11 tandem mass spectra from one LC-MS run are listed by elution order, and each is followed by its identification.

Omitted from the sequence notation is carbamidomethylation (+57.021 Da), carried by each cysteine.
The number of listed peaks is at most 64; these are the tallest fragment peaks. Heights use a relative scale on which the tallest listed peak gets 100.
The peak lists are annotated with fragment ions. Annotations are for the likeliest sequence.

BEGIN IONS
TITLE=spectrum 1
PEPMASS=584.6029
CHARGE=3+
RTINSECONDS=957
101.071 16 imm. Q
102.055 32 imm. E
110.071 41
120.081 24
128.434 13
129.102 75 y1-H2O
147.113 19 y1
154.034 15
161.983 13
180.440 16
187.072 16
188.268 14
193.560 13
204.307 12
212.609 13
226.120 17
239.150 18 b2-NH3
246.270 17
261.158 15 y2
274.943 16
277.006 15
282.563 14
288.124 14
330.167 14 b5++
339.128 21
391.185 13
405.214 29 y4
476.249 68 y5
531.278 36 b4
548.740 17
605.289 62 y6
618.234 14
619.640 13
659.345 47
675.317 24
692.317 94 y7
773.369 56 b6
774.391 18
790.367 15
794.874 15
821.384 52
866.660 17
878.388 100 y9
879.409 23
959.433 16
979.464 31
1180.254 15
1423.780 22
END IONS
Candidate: VRQM[Oxidation]QNTGESEASGNK (99%)
Precursor error: -2.0 ppm | Order not shown by the fragments: V1-M4, G8-E9, S13-G14

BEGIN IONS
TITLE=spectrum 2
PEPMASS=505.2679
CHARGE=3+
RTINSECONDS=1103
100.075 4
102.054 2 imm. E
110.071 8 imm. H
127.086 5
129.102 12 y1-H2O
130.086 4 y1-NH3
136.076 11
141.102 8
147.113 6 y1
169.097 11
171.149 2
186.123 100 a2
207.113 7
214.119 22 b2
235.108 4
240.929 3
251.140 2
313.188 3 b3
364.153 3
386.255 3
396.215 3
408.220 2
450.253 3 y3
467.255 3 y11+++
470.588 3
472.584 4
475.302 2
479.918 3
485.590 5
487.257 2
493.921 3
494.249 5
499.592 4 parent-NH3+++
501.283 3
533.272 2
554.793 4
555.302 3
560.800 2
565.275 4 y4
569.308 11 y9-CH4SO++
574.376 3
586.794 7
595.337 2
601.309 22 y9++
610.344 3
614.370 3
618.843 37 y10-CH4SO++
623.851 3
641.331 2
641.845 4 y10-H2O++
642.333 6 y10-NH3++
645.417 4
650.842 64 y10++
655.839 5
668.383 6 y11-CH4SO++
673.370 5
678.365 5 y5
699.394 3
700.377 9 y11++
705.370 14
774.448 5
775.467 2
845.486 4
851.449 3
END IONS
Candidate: NVVTREHLDRM[Oxidation]K (99%)
Precursor error: -0.8 ppm | Order not shown by the fragments: T4-H7, R10-M11

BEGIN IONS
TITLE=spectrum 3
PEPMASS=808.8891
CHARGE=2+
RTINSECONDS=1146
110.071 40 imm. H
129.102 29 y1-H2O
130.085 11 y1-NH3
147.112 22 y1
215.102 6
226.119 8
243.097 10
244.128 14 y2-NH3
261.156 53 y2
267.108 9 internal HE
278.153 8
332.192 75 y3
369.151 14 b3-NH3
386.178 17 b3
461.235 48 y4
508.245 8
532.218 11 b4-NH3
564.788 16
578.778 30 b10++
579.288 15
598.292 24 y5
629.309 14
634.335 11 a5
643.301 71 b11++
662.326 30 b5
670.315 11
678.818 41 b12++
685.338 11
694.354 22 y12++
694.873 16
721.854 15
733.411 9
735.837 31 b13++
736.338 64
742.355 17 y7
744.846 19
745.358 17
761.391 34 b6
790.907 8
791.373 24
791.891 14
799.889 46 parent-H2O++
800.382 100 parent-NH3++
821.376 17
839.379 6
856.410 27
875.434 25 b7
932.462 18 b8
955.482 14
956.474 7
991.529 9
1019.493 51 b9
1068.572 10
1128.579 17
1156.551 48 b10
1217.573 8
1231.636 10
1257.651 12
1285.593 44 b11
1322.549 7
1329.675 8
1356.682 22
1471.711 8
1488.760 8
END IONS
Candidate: NDRYIVNGSHEANK (99%)
Precursor error: -4.1 ppm | Order not shown by the fragments: N1-D2, Y4-I5

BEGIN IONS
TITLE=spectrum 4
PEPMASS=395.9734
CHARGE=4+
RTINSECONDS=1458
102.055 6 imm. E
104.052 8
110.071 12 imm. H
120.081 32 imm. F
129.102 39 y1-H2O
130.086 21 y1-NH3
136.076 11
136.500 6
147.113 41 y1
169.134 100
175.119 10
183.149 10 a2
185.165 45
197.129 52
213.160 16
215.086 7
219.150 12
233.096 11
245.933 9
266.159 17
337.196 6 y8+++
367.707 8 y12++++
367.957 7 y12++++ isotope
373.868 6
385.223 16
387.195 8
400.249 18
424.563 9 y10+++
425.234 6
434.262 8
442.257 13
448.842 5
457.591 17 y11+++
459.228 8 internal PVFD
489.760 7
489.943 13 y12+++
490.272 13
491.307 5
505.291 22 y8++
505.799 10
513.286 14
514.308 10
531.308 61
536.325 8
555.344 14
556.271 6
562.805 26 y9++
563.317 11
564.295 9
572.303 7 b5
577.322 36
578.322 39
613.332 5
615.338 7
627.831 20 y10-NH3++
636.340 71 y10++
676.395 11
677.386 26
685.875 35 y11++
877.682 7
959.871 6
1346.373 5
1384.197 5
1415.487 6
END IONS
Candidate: IPVFDAGHERRRK (99%)
Precursor error: -3.2 ppm | Order not shown by the fragments: A6-R12

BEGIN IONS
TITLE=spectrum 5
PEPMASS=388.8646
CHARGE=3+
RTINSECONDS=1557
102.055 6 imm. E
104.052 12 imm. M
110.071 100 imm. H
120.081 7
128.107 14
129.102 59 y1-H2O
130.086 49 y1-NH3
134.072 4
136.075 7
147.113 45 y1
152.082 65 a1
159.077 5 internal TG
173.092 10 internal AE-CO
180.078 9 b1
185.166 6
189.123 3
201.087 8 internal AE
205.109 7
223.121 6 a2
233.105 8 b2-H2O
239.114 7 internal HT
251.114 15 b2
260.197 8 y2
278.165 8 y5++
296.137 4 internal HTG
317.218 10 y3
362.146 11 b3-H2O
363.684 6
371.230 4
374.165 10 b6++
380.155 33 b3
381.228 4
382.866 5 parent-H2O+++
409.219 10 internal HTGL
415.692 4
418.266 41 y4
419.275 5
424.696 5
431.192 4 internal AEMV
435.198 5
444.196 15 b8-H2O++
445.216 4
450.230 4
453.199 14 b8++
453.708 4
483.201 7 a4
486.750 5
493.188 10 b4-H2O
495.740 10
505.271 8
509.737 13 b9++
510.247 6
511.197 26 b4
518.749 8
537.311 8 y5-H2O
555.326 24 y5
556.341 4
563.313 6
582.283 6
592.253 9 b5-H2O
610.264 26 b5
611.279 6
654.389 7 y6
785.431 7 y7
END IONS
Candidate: [Acetyl]-HAEMVHTGLK (99%)
Precursor error: -3.2 ppm | Order not shown by the fragments: none

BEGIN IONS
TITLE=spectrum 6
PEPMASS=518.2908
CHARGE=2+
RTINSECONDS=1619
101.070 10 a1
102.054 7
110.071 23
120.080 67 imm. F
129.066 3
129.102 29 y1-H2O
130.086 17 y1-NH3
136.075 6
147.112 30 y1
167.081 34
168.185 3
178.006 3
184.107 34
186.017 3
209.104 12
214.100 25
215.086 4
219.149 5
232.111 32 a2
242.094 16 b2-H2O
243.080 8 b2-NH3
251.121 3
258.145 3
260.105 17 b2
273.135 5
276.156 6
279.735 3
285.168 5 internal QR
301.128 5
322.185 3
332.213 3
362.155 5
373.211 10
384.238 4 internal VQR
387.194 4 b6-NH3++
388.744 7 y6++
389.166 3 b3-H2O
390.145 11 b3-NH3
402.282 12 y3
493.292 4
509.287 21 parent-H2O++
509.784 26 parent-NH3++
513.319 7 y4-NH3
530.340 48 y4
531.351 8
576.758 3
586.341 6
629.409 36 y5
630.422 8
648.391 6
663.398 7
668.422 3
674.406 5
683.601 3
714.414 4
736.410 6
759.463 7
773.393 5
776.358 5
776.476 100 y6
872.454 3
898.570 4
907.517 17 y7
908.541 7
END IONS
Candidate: QMFVQRVK (99%)
Precursor error: -2.4 ppm | Order not shown by the fragments: R6-V7

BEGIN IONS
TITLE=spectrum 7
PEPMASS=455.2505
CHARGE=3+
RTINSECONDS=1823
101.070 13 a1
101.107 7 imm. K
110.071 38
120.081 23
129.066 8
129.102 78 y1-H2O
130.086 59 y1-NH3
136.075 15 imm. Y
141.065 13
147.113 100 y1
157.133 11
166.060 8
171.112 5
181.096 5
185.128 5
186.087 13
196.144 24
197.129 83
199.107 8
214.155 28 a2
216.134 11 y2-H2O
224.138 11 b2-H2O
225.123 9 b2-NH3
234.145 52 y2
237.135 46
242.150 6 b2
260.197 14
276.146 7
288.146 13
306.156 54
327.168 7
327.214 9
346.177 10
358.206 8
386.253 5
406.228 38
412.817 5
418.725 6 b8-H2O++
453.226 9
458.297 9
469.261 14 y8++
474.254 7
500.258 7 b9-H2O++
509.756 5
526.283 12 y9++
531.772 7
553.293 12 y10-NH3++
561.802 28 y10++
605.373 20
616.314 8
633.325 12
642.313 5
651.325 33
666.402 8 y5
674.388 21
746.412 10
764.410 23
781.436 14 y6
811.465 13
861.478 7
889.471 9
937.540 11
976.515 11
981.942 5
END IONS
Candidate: QLANGVDRYISK (99%)
Precursor error: +3.0 ppm | Order not shown by the fragments: Q1-L2, G5-V6, R8-I10

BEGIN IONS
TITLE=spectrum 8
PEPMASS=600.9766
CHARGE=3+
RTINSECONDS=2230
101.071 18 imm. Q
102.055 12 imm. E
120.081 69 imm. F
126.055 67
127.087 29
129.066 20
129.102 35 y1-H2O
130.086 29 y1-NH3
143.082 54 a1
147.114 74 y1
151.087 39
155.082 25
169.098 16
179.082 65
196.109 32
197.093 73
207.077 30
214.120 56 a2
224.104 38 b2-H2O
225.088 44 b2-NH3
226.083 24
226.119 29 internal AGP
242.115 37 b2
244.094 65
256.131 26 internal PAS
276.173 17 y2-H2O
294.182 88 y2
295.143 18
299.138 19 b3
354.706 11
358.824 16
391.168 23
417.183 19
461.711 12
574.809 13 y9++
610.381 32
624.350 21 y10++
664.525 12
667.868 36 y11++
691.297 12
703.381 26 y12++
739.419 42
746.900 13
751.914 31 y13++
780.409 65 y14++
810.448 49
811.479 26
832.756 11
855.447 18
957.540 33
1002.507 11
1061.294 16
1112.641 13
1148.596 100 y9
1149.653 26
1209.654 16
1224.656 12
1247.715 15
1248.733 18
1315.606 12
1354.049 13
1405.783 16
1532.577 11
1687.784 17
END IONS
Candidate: [Acetyl]-QAGPASVPLRTEEEFK (90%)
Precursor error: +1.4 ppm | Order not shown by the fragments: Q1-A2, P8-E14

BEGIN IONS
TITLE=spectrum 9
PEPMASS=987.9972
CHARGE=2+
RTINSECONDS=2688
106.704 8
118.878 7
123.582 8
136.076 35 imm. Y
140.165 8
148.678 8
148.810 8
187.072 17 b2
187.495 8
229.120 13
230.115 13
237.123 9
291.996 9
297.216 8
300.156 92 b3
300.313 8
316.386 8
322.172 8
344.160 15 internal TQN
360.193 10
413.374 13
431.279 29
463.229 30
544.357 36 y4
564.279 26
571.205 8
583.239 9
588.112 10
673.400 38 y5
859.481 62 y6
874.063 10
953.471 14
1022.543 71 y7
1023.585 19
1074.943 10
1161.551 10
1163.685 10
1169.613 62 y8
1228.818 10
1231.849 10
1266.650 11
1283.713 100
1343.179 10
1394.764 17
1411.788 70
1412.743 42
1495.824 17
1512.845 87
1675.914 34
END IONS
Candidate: ADIYTQNFYWELRQK (90%)
Precursor error: +8.2 ppm | Order not shown by the fragments: A1-D2, Y4-N7, L12-K15

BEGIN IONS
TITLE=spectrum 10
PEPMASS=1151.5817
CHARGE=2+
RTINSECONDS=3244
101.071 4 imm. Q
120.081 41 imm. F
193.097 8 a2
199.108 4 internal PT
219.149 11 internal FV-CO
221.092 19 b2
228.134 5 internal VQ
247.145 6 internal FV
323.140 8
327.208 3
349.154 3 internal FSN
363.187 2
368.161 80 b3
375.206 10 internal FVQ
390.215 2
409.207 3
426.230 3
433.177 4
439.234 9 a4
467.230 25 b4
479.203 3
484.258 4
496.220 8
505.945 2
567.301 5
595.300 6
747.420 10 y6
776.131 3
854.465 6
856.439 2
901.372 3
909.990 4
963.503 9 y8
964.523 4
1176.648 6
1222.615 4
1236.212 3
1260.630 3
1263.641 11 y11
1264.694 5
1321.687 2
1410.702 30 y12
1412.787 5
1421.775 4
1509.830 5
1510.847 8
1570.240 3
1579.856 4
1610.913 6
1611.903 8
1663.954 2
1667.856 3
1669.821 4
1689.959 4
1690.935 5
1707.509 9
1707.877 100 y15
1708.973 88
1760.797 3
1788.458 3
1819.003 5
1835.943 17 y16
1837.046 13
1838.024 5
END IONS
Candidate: GYFVQPTVFSNVTDEMRIAK (90%)
Precursor error: +1.1 ppm | Order not shown by the fragments: G1-Y2, P6-V8, S10-V12, T13-D14, E15-K20

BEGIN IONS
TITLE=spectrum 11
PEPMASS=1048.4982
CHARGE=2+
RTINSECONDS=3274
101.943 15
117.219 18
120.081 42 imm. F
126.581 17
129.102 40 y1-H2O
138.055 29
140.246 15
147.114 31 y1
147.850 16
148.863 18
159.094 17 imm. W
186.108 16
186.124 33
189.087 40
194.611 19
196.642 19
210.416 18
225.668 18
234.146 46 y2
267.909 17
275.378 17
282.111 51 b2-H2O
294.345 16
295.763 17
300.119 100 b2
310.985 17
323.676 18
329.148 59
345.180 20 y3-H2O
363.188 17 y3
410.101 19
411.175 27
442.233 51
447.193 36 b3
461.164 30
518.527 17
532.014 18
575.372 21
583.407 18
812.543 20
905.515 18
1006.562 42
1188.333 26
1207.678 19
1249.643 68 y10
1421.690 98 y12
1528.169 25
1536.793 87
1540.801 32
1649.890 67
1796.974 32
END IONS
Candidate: [Acetyl]-EQFLDGDGWTSRWIESK (90%)
Precursor error: +8.2 ppm | Order not shown by the fragments: E1-Q2, L4-D5, G6-D7, G8-I14

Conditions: The origin of the sample is Homo sapiens. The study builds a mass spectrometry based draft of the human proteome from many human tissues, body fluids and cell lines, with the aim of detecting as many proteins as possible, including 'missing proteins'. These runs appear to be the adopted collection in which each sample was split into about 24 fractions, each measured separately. Peptides were produced with trypsin as the protease. Tandem mass spectra were obtained by HCD.